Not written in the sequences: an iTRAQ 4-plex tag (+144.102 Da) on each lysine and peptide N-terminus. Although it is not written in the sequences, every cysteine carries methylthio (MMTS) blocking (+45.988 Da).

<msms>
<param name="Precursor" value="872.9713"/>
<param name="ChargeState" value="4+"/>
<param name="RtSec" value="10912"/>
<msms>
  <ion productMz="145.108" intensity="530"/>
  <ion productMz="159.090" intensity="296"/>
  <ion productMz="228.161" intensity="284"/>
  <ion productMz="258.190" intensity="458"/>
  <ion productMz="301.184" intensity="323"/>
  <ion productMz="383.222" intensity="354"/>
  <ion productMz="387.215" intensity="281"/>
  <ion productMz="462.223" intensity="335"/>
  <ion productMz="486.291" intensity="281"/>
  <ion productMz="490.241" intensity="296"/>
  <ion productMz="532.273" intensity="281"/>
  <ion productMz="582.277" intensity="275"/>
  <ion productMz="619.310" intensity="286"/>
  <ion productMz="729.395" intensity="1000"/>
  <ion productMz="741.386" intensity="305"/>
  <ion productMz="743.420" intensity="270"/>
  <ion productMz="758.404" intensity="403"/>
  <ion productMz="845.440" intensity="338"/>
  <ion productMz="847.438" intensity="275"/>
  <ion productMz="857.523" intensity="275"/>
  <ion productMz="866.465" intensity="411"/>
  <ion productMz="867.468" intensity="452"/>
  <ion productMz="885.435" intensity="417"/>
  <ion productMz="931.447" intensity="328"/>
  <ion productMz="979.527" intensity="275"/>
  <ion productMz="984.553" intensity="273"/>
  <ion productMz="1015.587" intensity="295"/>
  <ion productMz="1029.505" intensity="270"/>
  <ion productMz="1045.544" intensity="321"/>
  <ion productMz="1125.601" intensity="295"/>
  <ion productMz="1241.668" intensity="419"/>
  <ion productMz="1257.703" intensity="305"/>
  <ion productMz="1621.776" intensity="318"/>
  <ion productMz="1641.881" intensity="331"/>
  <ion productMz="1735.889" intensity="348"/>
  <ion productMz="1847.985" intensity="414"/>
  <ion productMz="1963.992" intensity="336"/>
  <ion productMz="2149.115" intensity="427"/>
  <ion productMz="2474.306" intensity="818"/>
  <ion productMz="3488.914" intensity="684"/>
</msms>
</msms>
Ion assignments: 729.395 -> y6+ | 866.465 -> y7+ +H | 1847.985 -> y15+ | 2149.115 -> y17+ +WD | 2474.306 -> y20+ +PEV | 258.190 -> b1+ +L | 743.420 -> b5+ | 1015.587 -> b6+ +K | 1641.881 -> b11+ | 159.090 -> immonium W | 145.108 -> whole tag | 867.468 -> y7+ 13C
Best candidate: LVEQEKPEVWDILEEVIREHPVMLNR, probable, 90%
Molecular formula: C151[13C]6H254N40[15N]2O45S; Error: -5.2 ppm; Matched intensity: 38%; Bonds covered: 7 of 25; From protein: DNA-directed RNA polymerase subunit beta' (rpoC, A0A179B8W5)

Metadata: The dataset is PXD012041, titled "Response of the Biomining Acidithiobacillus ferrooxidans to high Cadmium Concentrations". Taxon: Acidithiobacillus ferrooxidans ATCC 53993. Sample conditions: strain: ATCC 53993; material: cells; itraq mix: control (114), adapted to 100 mM CdSO4 (115), 60 min shock in 75 mM CdSO4 (116). Protease: trypsin. Data were collected on TripleTOF 5600.